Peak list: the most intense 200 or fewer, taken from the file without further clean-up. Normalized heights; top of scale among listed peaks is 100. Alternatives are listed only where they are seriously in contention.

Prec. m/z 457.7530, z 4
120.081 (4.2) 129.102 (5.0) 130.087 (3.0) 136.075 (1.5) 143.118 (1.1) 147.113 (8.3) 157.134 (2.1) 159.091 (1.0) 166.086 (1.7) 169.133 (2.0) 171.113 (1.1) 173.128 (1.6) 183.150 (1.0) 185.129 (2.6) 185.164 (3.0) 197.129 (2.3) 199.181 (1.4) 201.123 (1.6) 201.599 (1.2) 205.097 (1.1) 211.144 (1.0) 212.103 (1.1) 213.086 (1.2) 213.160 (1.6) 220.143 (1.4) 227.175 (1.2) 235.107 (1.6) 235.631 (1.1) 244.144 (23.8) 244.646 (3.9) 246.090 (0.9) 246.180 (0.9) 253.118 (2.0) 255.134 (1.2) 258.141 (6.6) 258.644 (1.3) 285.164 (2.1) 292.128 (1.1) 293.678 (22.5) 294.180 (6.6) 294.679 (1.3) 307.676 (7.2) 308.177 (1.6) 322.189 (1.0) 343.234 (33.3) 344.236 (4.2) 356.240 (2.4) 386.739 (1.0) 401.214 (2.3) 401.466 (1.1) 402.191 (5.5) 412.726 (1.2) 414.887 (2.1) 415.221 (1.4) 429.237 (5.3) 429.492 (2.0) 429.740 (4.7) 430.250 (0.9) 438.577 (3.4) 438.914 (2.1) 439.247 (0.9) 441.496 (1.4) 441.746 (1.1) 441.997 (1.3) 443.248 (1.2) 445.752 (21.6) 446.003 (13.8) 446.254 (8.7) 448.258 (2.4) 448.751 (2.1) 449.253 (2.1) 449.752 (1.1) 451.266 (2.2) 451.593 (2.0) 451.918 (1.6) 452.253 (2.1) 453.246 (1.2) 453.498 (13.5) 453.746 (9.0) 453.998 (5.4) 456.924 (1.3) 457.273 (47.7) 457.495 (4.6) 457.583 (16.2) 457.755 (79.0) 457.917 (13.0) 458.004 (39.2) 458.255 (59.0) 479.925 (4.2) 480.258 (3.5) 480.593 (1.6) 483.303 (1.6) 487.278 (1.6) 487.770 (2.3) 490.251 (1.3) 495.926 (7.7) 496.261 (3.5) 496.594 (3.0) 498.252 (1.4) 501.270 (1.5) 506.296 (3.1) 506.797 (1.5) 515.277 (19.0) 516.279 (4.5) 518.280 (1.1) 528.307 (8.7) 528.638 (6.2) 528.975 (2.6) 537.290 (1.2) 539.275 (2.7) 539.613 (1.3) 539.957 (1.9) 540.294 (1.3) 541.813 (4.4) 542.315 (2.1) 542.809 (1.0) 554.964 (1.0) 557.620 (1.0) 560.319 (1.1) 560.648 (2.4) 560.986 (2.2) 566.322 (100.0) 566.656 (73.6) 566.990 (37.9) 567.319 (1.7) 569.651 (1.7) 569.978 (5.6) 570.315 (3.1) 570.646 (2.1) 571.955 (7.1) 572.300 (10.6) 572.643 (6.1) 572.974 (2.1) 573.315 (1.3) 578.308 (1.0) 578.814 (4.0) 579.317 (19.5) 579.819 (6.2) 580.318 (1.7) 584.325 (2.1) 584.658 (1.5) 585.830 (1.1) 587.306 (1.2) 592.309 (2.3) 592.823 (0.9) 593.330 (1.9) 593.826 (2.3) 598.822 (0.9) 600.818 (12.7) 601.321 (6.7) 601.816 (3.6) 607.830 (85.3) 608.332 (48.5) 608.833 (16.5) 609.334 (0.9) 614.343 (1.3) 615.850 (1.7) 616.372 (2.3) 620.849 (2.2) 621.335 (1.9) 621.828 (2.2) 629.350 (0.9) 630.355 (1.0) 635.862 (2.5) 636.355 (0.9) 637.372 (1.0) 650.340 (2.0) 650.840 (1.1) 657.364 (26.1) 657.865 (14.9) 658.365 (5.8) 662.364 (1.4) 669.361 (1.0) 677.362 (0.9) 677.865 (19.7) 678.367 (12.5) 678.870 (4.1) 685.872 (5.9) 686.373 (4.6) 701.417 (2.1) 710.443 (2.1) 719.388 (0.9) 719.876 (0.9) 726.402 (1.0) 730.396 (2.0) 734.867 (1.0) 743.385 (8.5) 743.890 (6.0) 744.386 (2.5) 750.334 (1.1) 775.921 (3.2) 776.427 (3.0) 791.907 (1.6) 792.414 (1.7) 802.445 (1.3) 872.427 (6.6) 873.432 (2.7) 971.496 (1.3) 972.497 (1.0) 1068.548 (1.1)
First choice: MNRIVGFRPELGDPVK
Confidence in the match: 0.99
Not ruled out: -
Modified residues: none | Theoretical neutral mass: 1826.9825 Da | Mass error: +0.2 ppm | Matched intensity: 66% | Bond coverage: 13 of 15 | Precursor neutral mass: 1826.983 Da | Stretches of unproven order: F7-R8, P9-E10
Peak annotations:
mz,ion
120.081,imm F
129.102,y1-H2O
130.087,y1-NH3
143.118,int LG-CO
147.113,y1
169.133,int PV-CO
171.113,int LG
185.164,int IV-CO
197.129,int PV
201.599,b3 2+
205.097,int GF
213.086,int DP
213.160,int IV
246.090,b2
246.180,y2
258.141,b4 2+
258.644,b4 2+ isotope
307.676,b5 2+
308.177,b5 2+ isotope
343.234,y3
344.236,y3 isotope
402.191,b3
438.577,b11 3+
438.914,b11 3+ isotope
439.247,b11 3+ 2nd isotope
453.246,precursor-H2O 4+
453.498,precursor-NH3 4+
453.746,precursor-NH3 4+ isotope
453.998,precursor-NH3 4+ 2nd isotope
457.755,precursor 4+
458.004,precursor 4+ isotope
458.255,precursor 4+ 2nd isotope
483.303,int NRIV
487.278,a4
487.770,b8 2+
495.926,b13 3+
496.261,b13 3+ isotope
496.594,b13 3+ 2nd isotope
498.252,b4-NH3
515.277,b4
516.279,b4 isotope
528.307,y14 3+
528.638,y14 3+ isotope
528.975,y14 3+ 2nd isotope
566.322,y15 3+
566.656,y15 3+ isotope
566.990,y15 3+ 2nd isotope
567.319,y15 3+ 3rd isotope
579.317,y10 2+
579.819,y10 2+ isotope
580.318,y10 2+ 2nd isotope
592.309,b10-NH3 2+
598.822,y11-H2O 2+
600.818,b10 2+
601.321,b10 2+ isotope
607.830,y11 2+
608.332,y11 2+ isotope
608.833,y11 2+ 2nd isotope
609.334,y11 2+ 3rd isotope
614.343,b5
657.364,b11 2+
657.865,b11 2+ isotope
658.365,b11 2+ 2nd isotope
677.362,b12-NH3 2+
685.872,b12 2+
686.373,b12 2+ isotope
734.867,b13-NH3 2+
743.385,b13 2+
743.890,b13 2+ isotope
744.386,b13 2+ 2nd isotope
791.907,b14 2+
792.414,b14 2+ isotope

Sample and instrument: Conditions of this sample: run type: standard. Precursor fragmentation: HCD. Sample: chemically synthesised peptides.